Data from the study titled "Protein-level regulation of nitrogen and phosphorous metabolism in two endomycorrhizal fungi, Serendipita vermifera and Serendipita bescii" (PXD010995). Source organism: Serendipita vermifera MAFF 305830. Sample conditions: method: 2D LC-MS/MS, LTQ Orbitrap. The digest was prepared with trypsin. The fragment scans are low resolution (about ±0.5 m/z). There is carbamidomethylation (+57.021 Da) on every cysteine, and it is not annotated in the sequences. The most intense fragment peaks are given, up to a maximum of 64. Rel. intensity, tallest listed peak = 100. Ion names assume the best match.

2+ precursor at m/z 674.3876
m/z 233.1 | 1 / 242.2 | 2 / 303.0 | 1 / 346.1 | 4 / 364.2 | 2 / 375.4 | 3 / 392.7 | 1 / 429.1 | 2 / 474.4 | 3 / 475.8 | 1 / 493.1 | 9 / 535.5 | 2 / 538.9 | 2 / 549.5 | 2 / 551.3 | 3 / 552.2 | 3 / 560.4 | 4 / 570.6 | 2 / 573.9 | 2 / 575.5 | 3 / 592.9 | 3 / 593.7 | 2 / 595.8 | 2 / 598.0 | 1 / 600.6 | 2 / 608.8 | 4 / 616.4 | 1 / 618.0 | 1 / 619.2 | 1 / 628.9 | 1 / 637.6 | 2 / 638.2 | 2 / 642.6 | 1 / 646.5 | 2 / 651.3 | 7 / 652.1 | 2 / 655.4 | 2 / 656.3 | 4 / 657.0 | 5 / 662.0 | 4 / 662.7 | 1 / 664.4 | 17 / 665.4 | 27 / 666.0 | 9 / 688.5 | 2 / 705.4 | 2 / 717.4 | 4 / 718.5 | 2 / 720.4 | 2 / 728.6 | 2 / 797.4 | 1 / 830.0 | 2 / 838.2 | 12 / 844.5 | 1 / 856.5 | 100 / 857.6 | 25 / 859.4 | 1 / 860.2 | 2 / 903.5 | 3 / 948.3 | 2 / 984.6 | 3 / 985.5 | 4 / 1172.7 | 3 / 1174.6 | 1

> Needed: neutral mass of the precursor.
Computed: 1346.761 Da. Method: (m/z − 1.00728) × 2.

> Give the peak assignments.
856.5: y8
665.4: precursor-18^2
857.6: y8 13C
493.1: y9^2
346.1: b3-18
592.9: y11^2
375.4: y3
575.5: y5
474.4: b4-18
984.6: y9
429.1: y8^2

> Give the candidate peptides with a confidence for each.
YSLKPIAAELSR (prob. 99%)

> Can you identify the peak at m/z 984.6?
The peak at m/z 984.6 is the ion y9, which here means the last 9 residues (KPIAAELSR), charge 1+.

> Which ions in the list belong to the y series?
y3, y5, y8, y9 and y11.

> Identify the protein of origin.
Phosphoglycerate kinase (M408DRAFT_25707, A0A0C3B3I4), residues 75 to 86.

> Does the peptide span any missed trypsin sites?
Missed cleavages: none.